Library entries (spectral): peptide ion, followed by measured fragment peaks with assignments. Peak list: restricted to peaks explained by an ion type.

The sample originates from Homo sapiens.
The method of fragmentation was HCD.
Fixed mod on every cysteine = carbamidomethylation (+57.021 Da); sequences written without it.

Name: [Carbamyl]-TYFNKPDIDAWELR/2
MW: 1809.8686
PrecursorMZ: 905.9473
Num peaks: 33
120.081 19 imm F
136.076 31 imm Y
145.061 2 b1
159.093 2 imm W
175.120 11 y1
213.088 2 internal PD
243.146 13 internal NK
262.120 6 internal FN
283.146 6 internal YF-CO
288.205 13 y2
290.115 33 b2-H2O
308.126 9 b2
311.141 4 internal YF
390.215 2 internal FNK
417.246 2 y3
425.184 4 internal YFN
455.195 2 b3
512.238 3 internal PDIDA
557.784 2 y9^2+
603.328 3 y4
621.831 6 y10^2+
674.366 30 y5
789.395 6 y6
897.437 1 precursor-NH3^2+
902.479 20 y7
1017.507 7 y8
1096.552 2 y9-H2O
1097.532 2 y9-NH3
1114.559 100 y9
1242.653 8 y10
1339.679 3 y11-NH3
1356.701 7 y11
1503.776 2 y12
Estimated probability: 99%